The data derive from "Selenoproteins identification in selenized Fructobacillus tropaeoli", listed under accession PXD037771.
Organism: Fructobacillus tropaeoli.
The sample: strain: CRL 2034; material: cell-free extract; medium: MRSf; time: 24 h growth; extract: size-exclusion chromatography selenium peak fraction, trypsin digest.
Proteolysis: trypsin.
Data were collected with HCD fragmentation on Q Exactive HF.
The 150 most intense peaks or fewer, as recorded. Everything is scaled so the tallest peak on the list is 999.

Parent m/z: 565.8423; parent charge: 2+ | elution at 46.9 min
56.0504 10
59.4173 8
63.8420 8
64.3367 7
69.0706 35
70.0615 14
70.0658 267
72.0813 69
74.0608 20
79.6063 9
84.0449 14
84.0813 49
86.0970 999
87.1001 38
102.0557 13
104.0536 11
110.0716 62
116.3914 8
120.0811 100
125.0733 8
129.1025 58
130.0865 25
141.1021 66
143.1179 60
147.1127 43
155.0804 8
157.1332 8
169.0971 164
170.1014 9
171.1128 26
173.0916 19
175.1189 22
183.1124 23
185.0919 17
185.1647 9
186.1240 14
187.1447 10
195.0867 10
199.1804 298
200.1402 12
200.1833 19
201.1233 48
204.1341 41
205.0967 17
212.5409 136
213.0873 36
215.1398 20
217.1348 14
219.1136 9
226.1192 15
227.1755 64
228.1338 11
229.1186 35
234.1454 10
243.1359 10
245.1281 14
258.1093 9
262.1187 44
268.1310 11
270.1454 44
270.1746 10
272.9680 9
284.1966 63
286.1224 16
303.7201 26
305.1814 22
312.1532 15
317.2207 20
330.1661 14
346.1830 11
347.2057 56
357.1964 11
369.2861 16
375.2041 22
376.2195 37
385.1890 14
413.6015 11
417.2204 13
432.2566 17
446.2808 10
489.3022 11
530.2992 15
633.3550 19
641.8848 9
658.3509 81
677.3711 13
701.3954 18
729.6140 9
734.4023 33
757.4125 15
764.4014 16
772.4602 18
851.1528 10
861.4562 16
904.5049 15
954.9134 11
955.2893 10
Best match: IIGLTGSIATGK, 99%
Chemical formula: C50H91N13O16 | Backbone bonds with an ion: 9 of 11 | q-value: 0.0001 | Protein: Dephospho-CoA kinase (coaE, A0ABM9MZ83) | Observed mass: 1129.670 Da
Annotation:
mz,ion
147.11,y1
204.13,y2
305.18,y3
376.22,y4
489.30,y5
633.36,y7
734.40,y8
904.50,y10
227.18,b2
284.20,b3
129.10,y1-H2O
130.09,y1-NH3
186.12,y2-H2O
199.18,a2
143.12,IG-CO internal
155.08,AT-H2O internal
171.11,IG internal
173.09,AT internal
183.11,SI-H2O internal
187.14,LT-CO internal
201.12,SI internal
215.14,LT internal
74.06,imm. T
84.08,imm. K-NH3
86.10,imm. L/I
87.10,imm. L/I isotope
200.18,a2 isotope